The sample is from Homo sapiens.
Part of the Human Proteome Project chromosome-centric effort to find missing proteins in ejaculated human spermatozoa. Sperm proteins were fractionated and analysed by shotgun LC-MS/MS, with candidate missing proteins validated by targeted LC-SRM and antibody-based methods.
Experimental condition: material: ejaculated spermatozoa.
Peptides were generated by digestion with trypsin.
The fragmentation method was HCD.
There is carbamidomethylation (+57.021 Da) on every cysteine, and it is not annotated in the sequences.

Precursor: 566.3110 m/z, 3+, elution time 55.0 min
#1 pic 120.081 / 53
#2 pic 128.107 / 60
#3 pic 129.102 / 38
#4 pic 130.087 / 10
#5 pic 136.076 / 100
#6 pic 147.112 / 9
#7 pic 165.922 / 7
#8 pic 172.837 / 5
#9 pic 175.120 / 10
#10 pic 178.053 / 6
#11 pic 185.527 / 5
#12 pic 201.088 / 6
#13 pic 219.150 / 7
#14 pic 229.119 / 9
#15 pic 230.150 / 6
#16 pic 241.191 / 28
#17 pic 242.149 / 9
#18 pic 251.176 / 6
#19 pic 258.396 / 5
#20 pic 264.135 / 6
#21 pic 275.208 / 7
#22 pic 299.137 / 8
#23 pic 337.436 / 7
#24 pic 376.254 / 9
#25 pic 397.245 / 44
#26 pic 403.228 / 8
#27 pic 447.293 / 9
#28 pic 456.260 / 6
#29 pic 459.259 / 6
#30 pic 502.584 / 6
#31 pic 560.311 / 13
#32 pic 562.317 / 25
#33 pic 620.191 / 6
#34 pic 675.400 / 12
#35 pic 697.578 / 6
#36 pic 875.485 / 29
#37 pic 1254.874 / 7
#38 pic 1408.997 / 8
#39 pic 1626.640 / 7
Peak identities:
| m/z | ion |
|---|---|
| 136.076 | immonium Y |
| 128.107 | a(1)+ |
| 397.245 | b(3)+ |
| 129.102 | y(1)-H2O+ |
| 875.485 | y(8)+ |
| 241.191 | a(2)+ |
| 562.317 | y(5)+ |
| 560.311 | b(4)+ |
| 675.400 | y(6)+ |
| 130.087 | y(1)-NH3+ |
| 147.112 | y(1)+ |
| 376.254 | y(3)+ |
| 242.149 | internal-LQ |
| 229.119 | internal-LD |
| 447.293 | y(4)+ |
| 275.208 | y(2)+ |
| 230.150 | internal-TK |
| 201.088 | internal-AE |
| 251.176 | b(2)-H2O+ |
Candidates:
1. [Acetyl]-ILQYYVAELDATKK (99%)
Modified residues: acetylation on the N-terminus
Calculated monoisotopic mass: 1695.9083 Da
Error: +1.7 ppm
Intensity explained: 70%
Protein: Dynein axonemal heavy chain 8 (DNAH8, Q96JB1)
Protein's organism: Homo sapiens
Measured neutral mass: 1695.911 Da